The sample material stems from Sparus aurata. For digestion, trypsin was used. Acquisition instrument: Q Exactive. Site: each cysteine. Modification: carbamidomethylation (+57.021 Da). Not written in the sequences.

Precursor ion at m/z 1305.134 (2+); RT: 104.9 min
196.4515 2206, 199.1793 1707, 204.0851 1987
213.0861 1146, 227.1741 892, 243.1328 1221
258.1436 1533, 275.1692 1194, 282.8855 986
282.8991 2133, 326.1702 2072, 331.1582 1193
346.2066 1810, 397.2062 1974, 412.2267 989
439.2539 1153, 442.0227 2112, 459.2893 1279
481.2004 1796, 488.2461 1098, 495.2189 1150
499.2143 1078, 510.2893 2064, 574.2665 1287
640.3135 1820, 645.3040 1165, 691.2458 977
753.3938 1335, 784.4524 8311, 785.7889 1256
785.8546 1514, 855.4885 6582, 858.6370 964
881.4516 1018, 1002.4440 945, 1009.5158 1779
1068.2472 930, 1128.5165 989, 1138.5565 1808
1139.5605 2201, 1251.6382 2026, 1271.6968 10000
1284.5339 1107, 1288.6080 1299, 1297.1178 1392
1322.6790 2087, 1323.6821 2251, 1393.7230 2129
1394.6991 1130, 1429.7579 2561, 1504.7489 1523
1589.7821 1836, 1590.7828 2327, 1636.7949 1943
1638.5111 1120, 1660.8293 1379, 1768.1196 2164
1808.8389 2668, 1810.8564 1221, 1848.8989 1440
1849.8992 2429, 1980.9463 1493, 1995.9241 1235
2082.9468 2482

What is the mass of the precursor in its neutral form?
2608.253 Da = 2 × (m/z − 1.00728).

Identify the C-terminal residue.
K, that is, lysine.

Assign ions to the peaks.
275.1692 → y2
412.2267 → y3
640.3135 → y5
753.3938 → y6
881.4516 → y7
1009.5158 → y8
1138.5565 → y9
1251.6382 → y10
1322.6790 → y11
1393.7230 → y12
1636.7949 → y14
1808.8389 → y16
227.1741 → b2
258.1436 → y2-NH3
1504.7489 → y13-NH3
439.2539 → b4-H2O
510.2893 → b5-H2O
199.1793 → a2
1139.5605 → y9 isotope
1323.6821 → y11 isotope

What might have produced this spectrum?
LIETASWGDDQAAIEQQLNNHQK
How sure: secure

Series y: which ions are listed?
y2, y3, y5, y6, y7, y8, y9, y10, y11, y12, y14 and y16.

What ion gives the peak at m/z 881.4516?
m/z 881.4516 represents y7, namely the last 7 residues (QLNNHQK), charge 1+.